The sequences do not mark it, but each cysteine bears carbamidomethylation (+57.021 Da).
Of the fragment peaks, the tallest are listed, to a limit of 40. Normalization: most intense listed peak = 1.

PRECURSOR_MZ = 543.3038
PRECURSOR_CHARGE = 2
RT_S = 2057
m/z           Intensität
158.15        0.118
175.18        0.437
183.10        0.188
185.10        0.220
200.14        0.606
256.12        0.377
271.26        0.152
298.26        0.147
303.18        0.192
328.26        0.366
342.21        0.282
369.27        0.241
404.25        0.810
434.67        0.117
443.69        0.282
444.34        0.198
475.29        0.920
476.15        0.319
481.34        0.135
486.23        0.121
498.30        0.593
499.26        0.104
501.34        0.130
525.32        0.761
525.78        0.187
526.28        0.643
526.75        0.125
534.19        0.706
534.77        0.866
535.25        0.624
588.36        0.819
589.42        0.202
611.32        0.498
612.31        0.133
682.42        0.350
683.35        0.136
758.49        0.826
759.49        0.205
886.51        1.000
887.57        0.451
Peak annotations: y1 175.18 | y2 303.18 | y3 404.25 | y4 475.29 | y5 588.36 | y7 758.49 | y8 886.51 | y8(2+) 443.69 | b2 200.14 | b3 328.26 | b5 498.30 | b6 611.32 | b7 682.42 | y1-17 158.15 | y6-18(2+) 342.21 | b2-17 183.10 | b5-17 481.34 | prec-18(2+) 534.19 | y4 13C 476.15 | b5 13C 499.26 | y5 13C 589.42 | b6 13C 612.31 | b7 13C 683.35 | y7 13C 759.49 | y8 13C 887.57
Rank 1: AQQGLLATQR (near certain)
Calculated mass: 1084.5989 Da | Precursor mass error: -5.4 ppm | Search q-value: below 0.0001 | Protein: Uncharacterized protein (AB1Y20_012828, A0AB34IMH9) | Residues: 368-377 | Taxon: Prymnesium parvum

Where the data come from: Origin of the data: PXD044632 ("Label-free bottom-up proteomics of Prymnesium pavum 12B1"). The sample was obtained from Prymnesium parvum. Conditions of this sample: strain: 12B1; material: lyophilized cell pellet; extract: tryptic peptides (urea/SDS lysate). Digested with trypsin. How were the spectra acquired? On Orbitrap Fusion, using CID. Low-resolution MS/MS; allow 0.5 m/z on fragment masses.